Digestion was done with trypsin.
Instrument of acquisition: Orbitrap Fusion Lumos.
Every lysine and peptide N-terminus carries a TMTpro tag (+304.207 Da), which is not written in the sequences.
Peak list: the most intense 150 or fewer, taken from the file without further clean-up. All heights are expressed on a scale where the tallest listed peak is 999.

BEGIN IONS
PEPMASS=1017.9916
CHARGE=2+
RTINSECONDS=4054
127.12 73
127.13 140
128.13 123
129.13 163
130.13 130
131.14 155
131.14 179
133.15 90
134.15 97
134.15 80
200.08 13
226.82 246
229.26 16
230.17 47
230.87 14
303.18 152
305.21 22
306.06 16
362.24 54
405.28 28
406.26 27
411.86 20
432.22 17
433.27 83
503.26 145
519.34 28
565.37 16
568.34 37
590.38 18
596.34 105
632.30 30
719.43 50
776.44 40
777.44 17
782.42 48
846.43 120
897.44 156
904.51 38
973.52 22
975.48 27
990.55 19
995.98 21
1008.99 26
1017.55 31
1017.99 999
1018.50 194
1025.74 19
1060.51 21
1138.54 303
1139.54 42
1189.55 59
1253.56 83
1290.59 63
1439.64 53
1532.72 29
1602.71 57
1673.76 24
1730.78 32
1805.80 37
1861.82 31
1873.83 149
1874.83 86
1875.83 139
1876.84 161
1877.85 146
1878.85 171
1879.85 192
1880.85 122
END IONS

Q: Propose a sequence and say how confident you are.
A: GAYWDYETIEAEQR 0.99

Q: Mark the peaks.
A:
m/z 127.12: reporter
m/z 127.13: reporter
m/z 128.13: reporter
m/z 129.13: reporter
m/z 130.13: reporter
m/z 131.14: reporter
m/z 131.14: reporter
m/z 133.15: reporter
m/z 134.15: reporter
m/z 134.15: reporter
m/z 303.18: y_2
m/z 305.21: tag ion
m/z 362.24: b_1
m/z 405.28: a_2
m/z 432.22: y_3
m/z 433.27: b_2
m/z 503.26: y_4
m/z 568.34: a_3
m/z 596.34: b_3
m/z 632.30: y_5
m/z 782.42: b_4
m/z 846.43: y_7
m/z 897.44: b_5
m/z 975.48: y_8
m/z 1008.99: precursor-H2O++
m/z 1017.99: precursor++
m/z 1018.50: precursor++ M+1
m/z 1060.51: b_6
m/z 1138.54: y_9
m/z 1139.54: y_9 M+1
m/z 1189.55: b_7
m/z 1253.56: y_10
m/z 1290.59: b_8
m/z 1439.64: y_11
m/z 1532.72: b_10
m/z 1602.71: y_12
m/z 1673.76: y_13

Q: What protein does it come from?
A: L-glutamate gamma-semialdehyde dehydrogenase (putA, Q6MNK1), residues 302 to 315.

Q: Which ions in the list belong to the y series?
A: y2, y3, y4, y5, y7, y8, y9, y10, y11, y12 and y13.

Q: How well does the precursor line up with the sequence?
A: Since the calculated m/z is 1017.9900, the error works out to +1.5 ppm.

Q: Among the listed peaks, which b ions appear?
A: b1, b2, b3, b4, b5, b6, b7, b8 and b10.